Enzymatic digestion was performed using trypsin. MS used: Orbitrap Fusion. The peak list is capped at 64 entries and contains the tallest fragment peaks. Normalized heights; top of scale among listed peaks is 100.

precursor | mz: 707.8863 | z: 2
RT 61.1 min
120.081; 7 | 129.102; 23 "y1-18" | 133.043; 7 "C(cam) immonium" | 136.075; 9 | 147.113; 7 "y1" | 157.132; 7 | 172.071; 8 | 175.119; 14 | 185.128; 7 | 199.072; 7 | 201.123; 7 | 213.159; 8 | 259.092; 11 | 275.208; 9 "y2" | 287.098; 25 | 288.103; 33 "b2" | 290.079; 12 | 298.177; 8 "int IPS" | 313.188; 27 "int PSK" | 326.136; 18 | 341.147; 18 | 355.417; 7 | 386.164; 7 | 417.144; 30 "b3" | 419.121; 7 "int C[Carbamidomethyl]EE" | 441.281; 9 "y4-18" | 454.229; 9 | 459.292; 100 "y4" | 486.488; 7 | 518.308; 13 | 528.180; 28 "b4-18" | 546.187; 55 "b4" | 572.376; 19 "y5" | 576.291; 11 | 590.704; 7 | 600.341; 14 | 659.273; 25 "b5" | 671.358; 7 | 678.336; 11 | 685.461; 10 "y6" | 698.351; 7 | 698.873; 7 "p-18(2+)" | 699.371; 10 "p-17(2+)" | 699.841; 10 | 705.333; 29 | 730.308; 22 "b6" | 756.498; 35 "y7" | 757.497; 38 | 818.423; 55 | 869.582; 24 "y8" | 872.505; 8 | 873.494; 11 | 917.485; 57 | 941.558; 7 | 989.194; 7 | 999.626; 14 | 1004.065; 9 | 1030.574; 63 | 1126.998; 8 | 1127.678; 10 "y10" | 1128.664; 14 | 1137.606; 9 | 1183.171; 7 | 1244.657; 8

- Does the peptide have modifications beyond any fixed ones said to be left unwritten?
  Yes; formylation on the N-terminus and carbamidomethylation on C2.

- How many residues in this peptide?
  Residues: 12.

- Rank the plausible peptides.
  [Formyl]-VC[Carbamidomethyl]EEIAIIPSKK (0.90)

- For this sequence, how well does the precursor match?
  With a calculated m/z of 707.8842, the error comes to +3.0 ppm.

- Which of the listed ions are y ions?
  y1, y2, y4, y5, y6, y7, y8 and y10.